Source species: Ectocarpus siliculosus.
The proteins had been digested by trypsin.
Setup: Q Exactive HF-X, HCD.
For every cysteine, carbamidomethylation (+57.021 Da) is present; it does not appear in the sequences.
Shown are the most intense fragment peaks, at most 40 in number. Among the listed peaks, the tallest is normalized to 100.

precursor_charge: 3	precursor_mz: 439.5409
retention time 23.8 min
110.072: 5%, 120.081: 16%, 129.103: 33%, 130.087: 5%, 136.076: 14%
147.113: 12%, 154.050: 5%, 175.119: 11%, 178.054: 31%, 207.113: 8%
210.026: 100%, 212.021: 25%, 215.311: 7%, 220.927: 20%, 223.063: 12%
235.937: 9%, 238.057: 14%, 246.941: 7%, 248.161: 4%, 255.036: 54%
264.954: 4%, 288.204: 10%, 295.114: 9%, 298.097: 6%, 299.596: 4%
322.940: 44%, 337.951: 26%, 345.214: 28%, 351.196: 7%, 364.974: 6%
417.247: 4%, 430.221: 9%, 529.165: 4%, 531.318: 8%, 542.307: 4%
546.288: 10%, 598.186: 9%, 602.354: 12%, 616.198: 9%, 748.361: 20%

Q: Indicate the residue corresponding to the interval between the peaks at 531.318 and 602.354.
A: It works out to 71.036, which fits alanine (A) (residue mass 71.037).

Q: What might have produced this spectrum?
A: CHCASVASVPTK (99%)

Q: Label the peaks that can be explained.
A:
129.103	y1-H2O
345.214	y3
147.113	y1
602.354	y6
598.186	b5-H2O
616.198	b5
531.318	y5
298.097	b2
130.087	y1-NH3
110.072	Imm-H
529.165	b4
248.161	y2
299.596	b5-H2O(2+)

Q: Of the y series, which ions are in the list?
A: y1, y2, y3, y5 and y6.